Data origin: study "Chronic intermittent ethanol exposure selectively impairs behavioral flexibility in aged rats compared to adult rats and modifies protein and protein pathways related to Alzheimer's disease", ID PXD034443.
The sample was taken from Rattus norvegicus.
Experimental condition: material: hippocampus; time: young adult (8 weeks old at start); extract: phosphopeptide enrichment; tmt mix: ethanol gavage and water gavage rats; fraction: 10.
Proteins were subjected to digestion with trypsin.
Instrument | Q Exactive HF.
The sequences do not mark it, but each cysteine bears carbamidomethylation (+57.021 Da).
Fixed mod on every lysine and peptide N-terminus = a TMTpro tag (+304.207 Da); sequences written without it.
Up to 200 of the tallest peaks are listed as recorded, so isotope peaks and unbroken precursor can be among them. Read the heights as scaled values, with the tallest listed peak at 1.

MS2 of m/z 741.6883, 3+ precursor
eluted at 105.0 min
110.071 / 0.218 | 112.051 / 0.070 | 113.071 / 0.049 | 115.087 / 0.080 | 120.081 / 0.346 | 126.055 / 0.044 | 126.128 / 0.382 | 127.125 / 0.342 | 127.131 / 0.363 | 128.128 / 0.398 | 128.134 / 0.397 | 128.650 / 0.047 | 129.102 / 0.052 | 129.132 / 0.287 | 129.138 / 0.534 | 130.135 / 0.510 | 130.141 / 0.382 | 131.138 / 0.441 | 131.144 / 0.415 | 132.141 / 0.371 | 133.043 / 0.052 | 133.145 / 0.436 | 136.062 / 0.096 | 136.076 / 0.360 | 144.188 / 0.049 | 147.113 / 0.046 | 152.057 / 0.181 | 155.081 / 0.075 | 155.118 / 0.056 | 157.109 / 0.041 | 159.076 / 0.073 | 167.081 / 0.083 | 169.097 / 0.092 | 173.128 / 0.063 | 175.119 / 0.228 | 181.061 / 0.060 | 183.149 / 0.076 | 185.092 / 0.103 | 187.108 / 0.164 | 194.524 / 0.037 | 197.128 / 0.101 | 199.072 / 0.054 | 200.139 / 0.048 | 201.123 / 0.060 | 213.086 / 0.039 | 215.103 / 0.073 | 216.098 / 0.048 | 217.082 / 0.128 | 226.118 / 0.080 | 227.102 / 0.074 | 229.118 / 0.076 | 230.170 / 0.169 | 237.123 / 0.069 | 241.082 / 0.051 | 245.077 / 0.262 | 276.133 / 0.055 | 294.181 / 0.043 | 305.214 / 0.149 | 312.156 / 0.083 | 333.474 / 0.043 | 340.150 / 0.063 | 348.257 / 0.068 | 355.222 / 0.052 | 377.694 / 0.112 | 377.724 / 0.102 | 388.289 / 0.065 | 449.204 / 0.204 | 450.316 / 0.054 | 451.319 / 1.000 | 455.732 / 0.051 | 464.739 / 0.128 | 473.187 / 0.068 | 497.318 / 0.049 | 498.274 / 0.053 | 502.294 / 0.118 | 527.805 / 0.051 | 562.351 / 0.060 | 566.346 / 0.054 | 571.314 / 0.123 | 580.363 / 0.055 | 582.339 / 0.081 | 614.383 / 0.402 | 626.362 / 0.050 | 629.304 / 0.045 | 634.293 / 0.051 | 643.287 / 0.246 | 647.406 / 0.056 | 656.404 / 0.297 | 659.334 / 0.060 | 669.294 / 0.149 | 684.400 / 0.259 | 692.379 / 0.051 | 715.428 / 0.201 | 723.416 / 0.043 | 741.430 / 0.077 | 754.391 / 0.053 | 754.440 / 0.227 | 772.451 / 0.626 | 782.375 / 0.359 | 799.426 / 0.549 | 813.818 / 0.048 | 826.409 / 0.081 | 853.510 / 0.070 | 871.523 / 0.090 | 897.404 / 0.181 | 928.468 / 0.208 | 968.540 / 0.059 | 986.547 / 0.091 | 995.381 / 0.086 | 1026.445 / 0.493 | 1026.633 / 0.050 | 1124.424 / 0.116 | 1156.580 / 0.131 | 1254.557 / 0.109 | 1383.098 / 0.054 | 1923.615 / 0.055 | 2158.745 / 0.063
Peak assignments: 126.128 (tag reporter), 127.125 (tag reporter), 127.131 (tag reporter), 128.128 (tag reporter), 128.134 (tag reporter), 129.132 (tag reporter), 129.138 (tag reporter), 130.135 (tag reporter), 130.141 (tag reporter), 131.138 (tag reporter), 131.144 (tag reporter), 132.141 (tag reporter), 133.145 (tag reporter), 136.076 (imm Y), 305.214 (tag ion), 377.724 (y(4)-H2O^2), 451.319 (y(1)), 473.187 (internal DEID), 502.294 (b(2)-H3PO4), 614.383 (y(2)), 669.294 (b(3)-H3PO4), 715.428 (y(3)), 754.440 (y(4)-H2O), 772.451 (y(4)), 782.375 (b(4)-H3PO4), 853.510 (y(5)-H2O), 871.523 (y(5)), 897.404 (b(5)-H3PO4), 968.540 (y(6)-H2O), 986.547 (y(6)), 995.381 (b(5)), 1026.445 (b(6)-H3PO4), 1124.424 (b(6)), 1254.557 (b(8)-H3PO4)
What it could be: {"S(ph)QS(ph)IDEIDVGTYK": "99%"}
Modifications: phosphorylation on S1 and phosphorylation on S3
Molecular formula: C78[13C]14H151N17[15N]4O37P2
Calculated monoisotopic mass: 2222.0406 Da
Mass error: +1.1 ppm
Bond coverage: 8 of 12
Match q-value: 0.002
Order not shown by the fragments: S1-D5